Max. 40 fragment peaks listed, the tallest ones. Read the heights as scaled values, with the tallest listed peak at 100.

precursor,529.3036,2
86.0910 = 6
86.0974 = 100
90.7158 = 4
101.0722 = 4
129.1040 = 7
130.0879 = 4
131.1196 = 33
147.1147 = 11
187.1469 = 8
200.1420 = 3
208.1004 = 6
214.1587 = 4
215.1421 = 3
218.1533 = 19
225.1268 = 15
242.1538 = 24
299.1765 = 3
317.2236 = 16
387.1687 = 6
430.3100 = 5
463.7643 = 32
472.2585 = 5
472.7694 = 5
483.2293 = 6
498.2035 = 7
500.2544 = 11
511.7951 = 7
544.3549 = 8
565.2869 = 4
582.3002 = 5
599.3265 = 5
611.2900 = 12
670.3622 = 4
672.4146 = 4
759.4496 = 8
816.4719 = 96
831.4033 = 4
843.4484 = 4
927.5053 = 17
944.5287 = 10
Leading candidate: IQGSQNIVAK
Chance of being right: 99%
PTMs: none
Monoisotopic mass: 1056.5928 Da
Mass error: -0.1 ppm
Share of listed intensity explained: 77%
Cleavages seen: 9 of 9
Neutral mass: 1056.593 Da
Labelled peaks:
86.0910 = 6 "?"
86.0974 = 100 "imm L/I"
90.7158 = 4 "?"
101.0722 = 4 "imm Q"
129.1040 = 7 "y1-H2O"
130.0879 = 4 "y1-NH3"
131.1196 = 33 "?"
147.1147 = 11 "y1"
187.1469 = 8 "?"
200.1420 = 3 "y2-H2O"
208.1004 = 6 "?"
214.1587 = 4 "a2"
215.1421 = 3 "?"
218.1533 = 19 "y2"
225.1268 = 15 "b2-NH3"
242.1538 = 24 "b2"
299.1765 = 3 "b3"
317.2236 = 16 "y3"
387.1687 = 6 "internal-GSQN"
430.3100 = 5 "y4"
463.7643 = 32 "y9-H2O^2+"
472.2585 = 5 "?"
472.7694 = 5 "y9^2+"
483.2293 = 6 "?"
498.2035 = 7 "?"
500.2544 = 11 "?"
511.7951 = 7 "?"
544.3549 = 8 "y5"
565.2869 = 4 "?"
582.3002 = 5 "?"
599.3265 = 5 "?"
611.2900 = 12 "b6-NH3"
670.3622 = 4 "?"
672.4146 = 4 "y6"
759.4496 = 8 "y7"
816.4719 = 96 "y8"
831.4033 = 4 "?"
843.4484 = 4 "?"
927.5053 = 17 "y9-NH3"
944.5287 = 10 "y9"

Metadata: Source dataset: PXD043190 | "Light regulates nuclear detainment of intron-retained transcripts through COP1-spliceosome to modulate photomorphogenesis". Sample species: Arabidopsis thaliana. Enzyme: trypsin. Fragmentation was carried out by HCD, with Orbitrap Fusion as the instrument.